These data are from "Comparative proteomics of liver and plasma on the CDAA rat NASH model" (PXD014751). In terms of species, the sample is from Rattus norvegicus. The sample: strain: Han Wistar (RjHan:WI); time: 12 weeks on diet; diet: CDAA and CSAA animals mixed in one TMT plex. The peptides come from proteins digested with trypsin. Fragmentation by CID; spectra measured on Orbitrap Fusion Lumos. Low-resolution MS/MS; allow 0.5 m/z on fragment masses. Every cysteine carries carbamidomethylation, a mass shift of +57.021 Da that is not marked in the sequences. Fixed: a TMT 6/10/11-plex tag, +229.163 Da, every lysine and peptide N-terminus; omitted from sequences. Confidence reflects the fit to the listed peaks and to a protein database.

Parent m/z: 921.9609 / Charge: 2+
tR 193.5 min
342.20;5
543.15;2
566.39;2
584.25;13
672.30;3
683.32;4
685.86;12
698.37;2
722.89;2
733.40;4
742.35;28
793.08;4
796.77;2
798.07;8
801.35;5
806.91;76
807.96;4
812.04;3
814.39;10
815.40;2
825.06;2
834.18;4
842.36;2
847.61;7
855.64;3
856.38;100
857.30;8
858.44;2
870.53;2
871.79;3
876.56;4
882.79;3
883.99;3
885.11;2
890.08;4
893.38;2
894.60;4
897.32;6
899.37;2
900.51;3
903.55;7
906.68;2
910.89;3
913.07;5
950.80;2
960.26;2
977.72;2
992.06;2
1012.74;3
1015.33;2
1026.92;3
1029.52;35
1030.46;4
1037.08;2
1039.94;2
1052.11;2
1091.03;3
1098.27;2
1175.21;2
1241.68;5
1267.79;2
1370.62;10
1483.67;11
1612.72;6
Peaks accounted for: 342.20 y3-18; 584.25 y5-18; 672.30 b4; 801.35 b5; 814.39 y7; 815.40 y7 13C; 858.44 b6; 897.32 b7-18; 913.07 precursor-18^2+; 1029.52 b8; 1030.46 b8 13C; 1241.68 b10; 1370.62 b11; 1483.67 b12; 1612.72 b13
Possible identities: {"AIEEEGGNPDEIEVI": 0.99}
PTMs: only the fixed ones | Calculated mass: 1841.9097 Da | Precursor error: -1.4 ppm | Share of listed intensity explained: 25% | Bonds covered: 8 of 14 | Measured neutral mass: 1841.907 Da | Peptide ends: one end was not made by the enzyme